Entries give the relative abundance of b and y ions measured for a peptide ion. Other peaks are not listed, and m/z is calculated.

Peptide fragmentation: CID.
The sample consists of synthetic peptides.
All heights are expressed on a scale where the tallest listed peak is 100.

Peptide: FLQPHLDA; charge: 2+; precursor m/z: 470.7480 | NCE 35
205.082 3 y2
261.160 51 b2
312.169 1 b5++
318.166 2 y3
340.672 7 y6++
368.711 5 b6++
389.218 33 b3
397.214 6 y7++
426.224 19 b7++
455.225 11 y4
552.278 96 y5
623.330 4 b5
680.336 100 y6
736.414 6 b6
793.420 5 y7
851.441 1 b7

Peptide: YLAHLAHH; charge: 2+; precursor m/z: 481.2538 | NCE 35
156.077 51 y1
277.155 42 b2
293.136 12 y2
307.662 26 y5++
343.180 100 y6++
348.192 10 b3
364.173 28 y3
399.722 33 y7++
403.719 4 b7++
485.251 2 b4
598.335 28 b5
614.316 46 y5
669.372 21 b6
685.353 96 y6
798.437 2 y7
806.431 95 b7

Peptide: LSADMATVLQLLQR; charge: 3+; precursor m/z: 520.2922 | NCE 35
175.119 26 y1
201.123 15 b2
208.634 1 y3++
265.176 7 y4++
272.160 4 b3
303.178 85 y2
329.206 15 y5++
385.748 45 y6++
387.187 12 b4
416.262 100 y3
435.282 33 y7++
485.806 22 y8++
529.346 57 y4
586.845 5 y10++
589.265 44 b6
644.358 5 y11++
657.404 71 y5
679.877 55 y12++
690.313 13 b7
723.393 27 y13++
770.488 22 y6
789.381 57 b8
869.557 4 y7
902.465 7 b9
1030.524 33 b10
1143.608 23 b11

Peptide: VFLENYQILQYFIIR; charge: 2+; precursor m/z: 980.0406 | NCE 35
288.203 5 y2
401.287 12 y3
489.271 5 b4
548.355 18 y4
597.356 3 y9++
603.314 2 b5
711.419 37 y5
766.377 10 b6
800.430 3 y12++
839.477 38 y6
856.972 23 y13++
894.436 12 b7
930.506 3 y14++
952.561 100 y7
1007.520 13 b8
1065.646 33 y8
1120.604 23 b9
1193.704 42 y9
1248.662 17 b10
1356.767 12 y10
1411.726 18 b11
1470.810 17 y11
1558.794 23 b12
1599.853 10 y12
1671.878 8 b13
1712.937 2 y13
1784.962 8 b14

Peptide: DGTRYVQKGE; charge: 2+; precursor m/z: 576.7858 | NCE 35
205.082 2 y2
333.177 9 y3
430.204 3 b4
440.238 1 y7++
461.235 3 y4
474.749 2 b8++
490.762 2 y8++
503.259 23 b9++
519.272 100 y9++
560.304 3 y5
593.268 2 b5
692.336 18 b6
723.367 2 y6
820.395 44 b7
948.490 10 b8
980.516 1 y8

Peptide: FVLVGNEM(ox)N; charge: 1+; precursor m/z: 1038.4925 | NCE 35
360.228 3 b3
409.139 3 y3
459.297 3 b4
516.318 7 b5
523.182 5 y4
580.203 55 y5
630.361 6 b6
679.272 71 y6
759.404 28 b7
792.356 100 y7
891.424 1 y8
906.439 31 b8

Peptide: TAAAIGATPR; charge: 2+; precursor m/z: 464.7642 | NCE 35
173.092 8 b2
175.119 1 y1
244.129 12 b3
272.172 13 y2
307.685 2 y6++
315.166 23 b4
373.219 18 y3
378.722 7 y8++
428.250 54 b5
444.257 15 y4
485.272 7 b6
501.278 100 y5
556.309 10 b7
614.362 32 y6
657.357 8 b8
685.399 11 y7
756.436 19 y8

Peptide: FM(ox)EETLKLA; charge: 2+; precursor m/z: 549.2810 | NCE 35
203.139 22 y2
295.111 19 b2
331.234 24 y3
424.154 8 b3
444.318 7 y4
448.215 13 b7++
475.747 6 y8++
504.757 100 b8++
553.196 1 b4
654.244 3 b5
674.408 10 y6
767.328 44 b6
803.451 55 y7
895.423 46 b7
950.486 3 y8
1008.507 3 b8